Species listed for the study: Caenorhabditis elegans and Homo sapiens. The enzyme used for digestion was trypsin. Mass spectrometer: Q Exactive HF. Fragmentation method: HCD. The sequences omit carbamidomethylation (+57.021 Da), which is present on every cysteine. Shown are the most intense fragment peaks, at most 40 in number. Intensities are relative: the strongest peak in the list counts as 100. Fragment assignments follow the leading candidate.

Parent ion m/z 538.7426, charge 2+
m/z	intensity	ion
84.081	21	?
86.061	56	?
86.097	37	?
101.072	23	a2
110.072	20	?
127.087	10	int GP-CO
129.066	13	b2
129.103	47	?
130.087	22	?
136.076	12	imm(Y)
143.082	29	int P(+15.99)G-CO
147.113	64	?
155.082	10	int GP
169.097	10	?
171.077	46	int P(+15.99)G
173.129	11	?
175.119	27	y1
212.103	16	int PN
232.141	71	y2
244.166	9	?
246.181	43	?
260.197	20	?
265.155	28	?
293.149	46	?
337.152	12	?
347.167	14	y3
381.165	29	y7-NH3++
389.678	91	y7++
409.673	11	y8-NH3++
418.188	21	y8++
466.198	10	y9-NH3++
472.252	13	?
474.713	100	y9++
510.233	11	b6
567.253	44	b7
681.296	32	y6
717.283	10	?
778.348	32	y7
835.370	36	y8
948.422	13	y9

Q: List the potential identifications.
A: GAP(+15.99)GPNGYDGR (confidence 0.90)

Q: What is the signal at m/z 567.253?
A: Peak m/z 567.253 -> b7: the first 7 residues (GAPGPNG), charge 1+.